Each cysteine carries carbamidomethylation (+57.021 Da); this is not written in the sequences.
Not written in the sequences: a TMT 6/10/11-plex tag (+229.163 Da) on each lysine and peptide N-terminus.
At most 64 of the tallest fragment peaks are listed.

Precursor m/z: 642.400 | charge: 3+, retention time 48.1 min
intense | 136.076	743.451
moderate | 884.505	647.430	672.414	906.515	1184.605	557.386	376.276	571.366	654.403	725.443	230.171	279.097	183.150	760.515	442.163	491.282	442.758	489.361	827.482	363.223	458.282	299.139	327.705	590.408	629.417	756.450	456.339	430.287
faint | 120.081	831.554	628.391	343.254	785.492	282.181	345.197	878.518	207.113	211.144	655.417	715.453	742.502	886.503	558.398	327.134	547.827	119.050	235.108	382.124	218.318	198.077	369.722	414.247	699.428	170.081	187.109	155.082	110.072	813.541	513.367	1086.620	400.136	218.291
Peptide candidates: {"LSPTQAGPLALGTLK": "confident"}
Modified residues: only the fixed ones | Molecular formula: C82[13C]8H155N19[15N]2O24 | Explained intensity: 26% | Cleavages seen: 12 of 14 | Precursor neutral mass: 1924.178 Da
Annotated peaks:
intact tag	230.171
internal-PLA	282.181
b1	343.254
y1	376.276
b2	430.287
y2	489.361
y3	590.408
b4	628.391
y4-H2O	629.417
y4	647.430
y5-H2O	742.502
b5	756.450
y5	760.515
y6-H2O	813.541
b6	827.482
y6	831.554
b7	884.505

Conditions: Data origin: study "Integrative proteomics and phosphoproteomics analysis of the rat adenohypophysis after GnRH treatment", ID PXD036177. The sample was sourced from Rattus norvegicus. Experimental condition: material: adenohypophysis; multiplexed conditions: negative control and GnRH (gonadorelin) treated. Proteins were proteolysed with trypsin. For these measurements the instrument was Q Exactive HF and fragmentation was done by HCD.